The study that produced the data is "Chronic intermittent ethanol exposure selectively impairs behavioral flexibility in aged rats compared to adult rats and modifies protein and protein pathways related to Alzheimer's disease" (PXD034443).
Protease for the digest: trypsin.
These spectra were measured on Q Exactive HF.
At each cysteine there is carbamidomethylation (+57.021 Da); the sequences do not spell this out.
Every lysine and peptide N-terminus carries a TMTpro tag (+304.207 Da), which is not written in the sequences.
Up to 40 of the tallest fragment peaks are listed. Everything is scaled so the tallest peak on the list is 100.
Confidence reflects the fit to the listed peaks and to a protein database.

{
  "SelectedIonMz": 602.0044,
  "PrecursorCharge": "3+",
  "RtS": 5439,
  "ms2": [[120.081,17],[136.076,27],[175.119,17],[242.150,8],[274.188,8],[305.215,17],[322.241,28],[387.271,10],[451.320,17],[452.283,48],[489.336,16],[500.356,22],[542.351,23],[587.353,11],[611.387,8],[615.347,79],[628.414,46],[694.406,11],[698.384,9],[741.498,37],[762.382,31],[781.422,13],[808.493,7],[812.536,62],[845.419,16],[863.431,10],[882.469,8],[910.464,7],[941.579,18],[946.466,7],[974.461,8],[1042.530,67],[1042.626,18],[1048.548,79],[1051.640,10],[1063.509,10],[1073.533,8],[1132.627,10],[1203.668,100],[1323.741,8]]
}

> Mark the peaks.
175.12 = y1 | 274.19 = y2 | 387.27 = y3 | 500.36 = y4 | 628.41 = y5 | 741.50 = y6 | 812.54 = y7 | 941.58 = y8 | 1042.63 = y9 | 452.28 = b1 | 615.35 = b2 | 762.38 = b3 | 863.43 = b4 | 1063.51 = b6 | 611.39 = y5-NH3 | 698.38 = b3-CH4SO | 845.42 = b4-H2O | 974.46 = b5-H2O | 587.35 = a2 | 242.15 = int IQ | 120.08 = imm. F | 136.08 = imm. Y | 305.22 = whole tag

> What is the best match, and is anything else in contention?
FYM[Oxidation]TEAIQLIVR
Confidence in the match: 99%
Also possible: none

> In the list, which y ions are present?
y1, y2, y3, y4, y5, y6, y7, y8 and y9.